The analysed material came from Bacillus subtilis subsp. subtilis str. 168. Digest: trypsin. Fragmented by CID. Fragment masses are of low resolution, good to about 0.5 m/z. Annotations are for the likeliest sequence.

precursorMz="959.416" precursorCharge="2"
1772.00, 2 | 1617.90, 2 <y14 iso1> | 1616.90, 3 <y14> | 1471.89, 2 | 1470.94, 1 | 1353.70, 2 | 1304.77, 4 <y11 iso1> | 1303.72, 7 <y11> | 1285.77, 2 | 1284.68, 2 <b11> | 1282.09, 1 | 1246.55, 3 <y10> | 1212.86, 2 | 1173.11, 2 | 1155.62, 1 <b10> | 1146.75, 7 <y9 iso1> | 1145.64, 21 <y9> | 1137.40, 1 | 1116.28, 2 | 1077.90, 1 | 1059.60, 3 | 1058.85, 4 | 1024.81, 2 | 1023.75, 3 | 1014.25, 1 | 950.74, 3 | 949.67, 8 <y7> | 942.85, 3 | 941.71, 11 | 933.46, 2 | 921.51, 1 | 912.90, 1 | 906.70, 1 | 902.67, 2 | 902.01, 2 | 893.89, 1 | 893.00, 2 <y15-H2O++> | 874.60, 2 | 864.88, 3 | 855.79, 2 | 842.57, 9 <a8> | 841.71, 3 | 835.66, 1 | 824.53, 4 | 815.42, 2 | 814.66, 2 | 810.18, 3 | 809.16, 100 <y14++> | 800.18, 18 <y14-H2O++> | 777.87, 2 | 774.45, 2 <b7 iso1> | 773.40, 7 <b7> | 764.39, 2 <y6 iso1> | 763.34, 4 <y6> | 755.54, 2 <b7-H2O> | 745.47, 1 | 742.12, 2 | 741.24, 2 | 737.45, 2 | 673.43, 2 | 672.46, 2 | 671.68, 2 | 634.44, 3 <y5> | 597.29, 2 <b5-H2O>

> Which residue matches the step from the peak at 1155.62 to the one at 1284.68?
Peak-to-peak difference 129.06; matches glutamate (E), residue mass 129.04.

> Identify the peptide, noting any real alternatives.
DWPSEGTPVWEWDADK [confident, 99%]

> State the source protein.
Lactate utilization protein C (lutC, O32259), residues 110 to 125.

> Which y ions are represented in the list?
y5, y6, y7, y9, y10, y11 and y14.

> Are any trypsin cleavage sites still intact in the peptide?
Missed sites: 0.